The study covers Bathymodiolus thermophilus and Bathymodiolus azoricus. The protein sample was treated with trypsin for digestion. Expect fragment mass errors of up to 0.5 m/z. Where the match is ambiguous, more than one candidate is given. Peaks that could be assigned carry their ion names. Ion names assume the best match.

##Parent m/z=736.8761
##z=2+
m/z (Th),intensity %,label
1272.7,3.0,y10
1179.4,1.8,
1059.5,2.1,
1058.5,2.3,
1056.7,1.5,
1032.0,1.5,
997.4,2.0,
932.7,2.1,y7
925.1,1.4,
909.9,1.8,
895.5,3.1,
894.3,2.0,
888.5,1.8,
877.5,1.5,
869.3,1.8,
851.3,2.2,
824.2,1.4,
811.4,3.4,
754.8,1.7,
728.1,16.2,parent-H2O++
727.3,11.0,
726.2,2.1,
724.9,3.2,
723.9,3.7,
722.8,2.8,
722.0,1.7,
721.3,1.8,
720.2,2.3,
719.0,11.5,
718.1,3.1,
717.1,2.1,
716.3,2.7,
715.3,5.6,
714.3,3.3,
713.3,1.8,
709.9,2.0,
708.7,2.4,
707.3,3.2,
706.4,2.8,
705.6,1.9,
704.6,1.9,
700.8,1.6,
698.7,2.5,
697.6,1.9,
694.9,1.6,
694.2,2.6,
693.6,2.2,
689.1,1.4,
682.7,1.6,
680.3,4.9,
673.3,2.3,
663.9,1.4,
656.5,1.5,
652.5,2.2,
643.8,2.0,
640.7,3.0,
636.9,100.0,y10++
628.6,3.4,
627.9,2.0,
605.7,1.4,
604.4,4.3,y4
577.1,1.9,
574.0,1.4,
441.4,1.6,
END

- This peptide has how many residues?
  12 amino acid residues.

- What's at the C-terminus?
  K (lysine).

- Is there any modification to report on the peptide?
  Nope.

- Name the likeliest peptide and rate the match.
  ISPENSQIYFFK 99%

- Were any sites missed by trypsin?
  No, none.